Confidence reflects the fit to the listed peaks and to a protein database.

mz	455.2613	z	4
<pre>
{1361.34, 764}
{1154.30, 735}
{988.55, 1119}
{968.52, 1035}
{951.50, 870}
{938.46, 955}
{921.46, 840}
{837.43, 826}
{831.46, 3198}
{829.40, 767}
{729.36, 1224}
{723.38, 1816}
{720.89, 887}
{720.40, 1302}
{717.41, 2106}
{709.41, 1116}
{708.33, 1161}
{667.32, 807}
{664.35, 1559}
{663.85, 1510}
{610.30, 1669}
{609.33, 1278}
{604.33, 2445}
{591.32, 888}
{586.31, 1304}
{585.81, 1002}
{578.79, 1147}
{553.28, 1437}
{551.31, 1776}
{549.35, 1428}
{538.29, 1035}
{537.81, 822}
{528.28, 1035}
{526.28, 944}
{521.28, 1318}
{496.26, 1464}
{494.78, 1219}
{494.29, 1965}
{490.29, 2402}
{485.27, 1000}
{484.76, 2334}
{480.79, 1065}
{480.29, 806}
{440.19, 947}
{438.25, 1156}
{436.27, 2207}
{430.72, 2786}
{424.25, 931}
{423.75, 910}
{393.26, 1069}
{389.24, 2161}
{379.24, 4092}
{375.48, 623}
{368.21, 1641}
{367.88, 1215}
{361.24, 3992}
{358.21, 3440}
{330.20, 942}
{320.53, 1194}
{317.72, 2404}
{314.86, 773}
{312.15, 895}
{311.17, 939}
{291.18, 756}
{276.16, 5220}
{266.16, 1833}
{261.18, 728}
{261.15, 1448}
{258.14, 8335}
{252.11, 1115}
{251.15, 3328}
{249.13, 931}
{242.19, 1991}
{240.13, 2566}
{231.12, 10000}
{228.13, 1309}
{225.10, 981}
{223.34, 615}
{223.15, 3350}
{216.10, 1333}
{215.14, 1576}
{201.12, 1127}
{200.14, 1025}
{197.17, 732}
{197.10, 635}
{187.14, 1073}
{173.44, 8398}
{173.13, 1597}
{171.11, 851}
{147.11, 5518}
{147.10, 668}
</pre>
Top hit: IKHIGITSHNLNTIEK
Certainty: 0.99
Modified residues: none | Precursor error: +0.1 ppm | Order taken from the database: I1-K2
Ion assignments:
| m/z | ion |
|---|---|
| 147.11 | y(1) |
| 242.19 | b(2) |
| 258.14 | y(2)-18 |
| 276.16 | y(2) |
| 361.24 | b(3)-18 |
| 367.88 | b(10)^3 |
| 368.21 | b(10)^3 iso1 |
| 379.24 | b(3) |
| 389.24 | y(3) |
| 436.27 | internal KHIG |
| 484.76 | y(8)^2 |
| 490.29 | y(4) |
| 494.29 | b(9)^2 |
| 526.28 | y(14)^3 |
| 528.28 | y(9)^2 |
| 549.35 | b(5) |
| 551.31 | b(10)^2 |
| 578.79 | y(10)^2 |
| 604.33 | y(5) |
| 663.85 | y(12)^2 |
| 664.35 | y(12)^2 iso1 |
| 717.41 | y(6) |
| 720.40 | y(13)^2 |
| 831.46 | y(7) |
| 951.50 | y(8)-17 |
| 968.52 | y(8) |

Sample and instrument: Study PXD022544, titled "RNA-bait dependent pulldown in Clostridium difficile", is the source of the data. The biological material was derived from Clostridioides difficile 630. Conditions of this sample: strain: 630; material: cell lysate; extract: RNA-bait pull-down eluate (streptavidin beads). Enzymatic digestion was performed using trypsin. Spectra were acquired by HCD fragmentation; the instrument was Orbitrap Fusion.